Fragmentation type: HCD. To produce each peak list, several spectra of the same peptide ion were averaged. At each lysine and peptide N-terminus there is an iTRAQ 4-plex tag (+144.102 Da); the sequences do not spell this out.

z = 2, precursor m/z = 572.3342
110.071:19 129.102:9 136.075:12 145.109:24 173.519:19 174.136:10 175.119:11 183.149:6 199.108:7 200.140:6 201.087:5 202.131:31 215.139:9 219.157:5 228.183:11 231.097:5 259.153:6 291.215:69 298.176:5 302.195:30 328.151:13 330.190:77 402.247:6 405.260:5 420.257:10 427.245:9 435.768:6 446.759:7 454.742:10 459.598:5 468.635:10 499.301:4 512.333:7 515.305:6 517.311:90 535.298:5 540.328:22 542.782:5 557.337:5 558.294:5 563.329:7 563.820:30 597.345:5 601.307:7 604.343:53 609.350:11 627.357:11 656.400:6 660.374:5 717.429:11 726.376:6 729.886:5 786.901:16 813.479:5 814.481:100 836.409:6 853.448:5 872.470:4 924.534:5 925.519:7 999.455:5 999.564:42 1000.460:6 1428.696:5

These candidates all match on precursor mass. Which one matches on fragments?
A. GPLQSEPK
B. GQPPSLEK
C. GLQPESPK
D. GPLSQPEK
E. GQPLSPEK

Answer: E (GQPLSPEK). b and y ions matched: 7 for A, 8 for B, 5 for C, 7 for D and 12 for E.

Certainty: 99%
Assigned peaks:
ion	m/z
cleaved tag	145.109
a1	174.136
b1	202.131
y1	291.215
internal-PLS	298.176
a2	302.195
b2	330.190
y2-18	402.247
y2	420.257
b3	427.245
y3-18	499.301
a4	512.333
y3	517.311
b4	540.328
prec-18^2	563.329
prec-17^2	563.820
y4	604.343
b5-18	609.350
b5	627.357
y5	717.429
y6	814.481
b7	853.448
y7-18	924.534
y7-17	925.519